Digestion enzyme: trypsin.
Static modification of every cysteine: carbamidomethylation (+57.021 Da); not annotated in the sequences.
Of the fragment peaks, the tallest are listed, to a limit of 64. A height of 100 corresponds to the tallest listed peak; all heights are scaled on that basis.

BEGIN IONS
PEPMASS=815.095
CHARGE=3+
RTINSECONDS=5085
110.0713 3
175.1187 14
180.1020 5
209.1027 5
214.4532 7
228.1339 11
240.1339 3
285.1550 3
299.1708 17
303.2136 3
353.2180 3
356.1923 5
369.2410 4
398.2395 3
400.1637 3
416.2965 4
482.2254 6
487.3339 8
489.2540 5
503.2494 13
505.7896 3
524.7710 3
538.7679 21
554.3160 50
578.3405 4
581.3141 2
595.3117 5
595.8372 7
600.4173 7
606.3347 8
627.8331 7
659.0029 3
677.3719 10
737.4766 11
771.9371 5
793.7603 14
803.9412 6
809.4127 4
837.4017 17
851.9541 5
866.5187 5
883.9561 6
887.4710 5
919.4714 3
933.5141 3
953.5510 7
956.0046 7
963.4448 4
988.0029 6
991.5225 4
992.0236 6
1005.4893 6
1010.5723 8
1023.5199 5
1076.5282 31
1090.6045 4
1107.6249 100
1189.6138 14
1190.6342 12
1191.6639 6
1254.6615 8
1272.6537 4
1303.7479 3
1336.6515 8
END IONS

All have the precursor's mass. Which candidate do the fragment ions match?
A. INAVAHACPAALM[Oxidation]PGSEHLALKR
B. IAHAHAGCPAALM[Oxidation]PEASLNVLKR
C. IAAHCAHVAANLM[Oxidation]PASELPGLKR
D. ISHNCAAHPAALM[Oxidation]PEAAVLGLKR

A; INAVAHACPAALM[Oxidation]PGSEHLALKR. For the b and y ions, the match counts are 33 for A, 3 for B, 3 for C and 3 for D.

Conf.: 0.99
Labelled peaks: 110.07 is immonium H; 175.12 is y1; 209.10 is internal AH; 228.13 is b2; 240.13 is internal PAA; 285.16 is internal NAV; 299.17 is b3; 303.21 is y2; 353.22 is internal PAAL; 356.19 is internal NAVA; 369.24 is y6++; 398.24 is b4; 400.16 is internal ACPA; 416.30 is y3; 487.33 is y4; 503.25 is b10++; 505.79 is y9++; 538.77 is b11++; 554.32 is y10++; 578.34 is a6; 595.31 is b12++; 595.84 is y11-CH4SO++; 600.42 is y5; 606.33 is b6; 627.83 is y11++; 677.37 is b7; 737.48 is y6; 771.94 is y15-CH4SO++; 793.76 is prec-CH4SO+++; 803.94 is y15++; 809.41 is prec-NH3+++; 837.40 is b8; 851.95 is y16-CH4SO++; 866.52 is y7; 883.96 is y16++; 887.47 is y17-CH4SO++; 919.47 is y17++; 953.55 is y8; 956.00 is y18-CH4SO++; 988.00 is y18++; 991.52 is y19-CH4SO++; 992.02 is y19-CH4SO++ isotope; 1005.49 is b10; 1010.57 is y9; 1023.52 is y19++; 1076.53 is b11; 1090.60 is y10-NH3; 1107.62 is y10; 1189.61 is b12; 1254.66 is y11; 1272.65 is b13-CH4SO; 1303.75 is y12-CH4SO; 1336.65 is b13